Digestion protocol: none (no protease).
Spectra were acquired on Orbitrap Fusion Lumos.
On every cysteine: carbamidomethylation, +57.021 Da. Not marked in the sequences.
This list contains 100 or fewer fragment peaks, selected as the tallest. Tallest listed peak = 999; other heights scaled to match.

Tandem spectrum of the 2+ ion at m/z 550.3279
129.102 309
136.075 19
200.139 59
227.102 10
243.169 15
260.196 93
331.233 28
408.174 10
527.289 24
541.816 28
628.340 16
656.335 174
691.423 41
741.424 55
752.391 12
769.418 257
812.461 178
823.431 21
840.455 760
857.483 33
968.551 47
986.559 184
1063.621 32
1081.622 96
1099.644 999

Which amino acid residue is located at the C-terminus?
L/I, leucine or isoleucine.

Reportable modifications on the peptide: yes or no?
No modification to report.

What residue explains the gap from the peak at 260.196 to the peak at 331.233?
Observed 71.037, residue mass 71.037, matched to alanine (A).

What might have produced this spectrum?
RLQEELAKL
Match probability: 99%

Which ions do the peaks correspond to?
260.196 y2, 331.233 y3, 527.289 b4, 656.335 b5, 769.418 b6, 840.455 b7, 968.551 b8, 243.169 y2-NH3, 752.391 b6-NH3, 823.431 b7-NH3, 628.340 a5, 741.424 a6, 812.461 a7, 541.816 parent-NH3(2+), 1099.644 parent, 200.139 internal AK

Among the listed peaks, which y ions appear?
y2 and y3.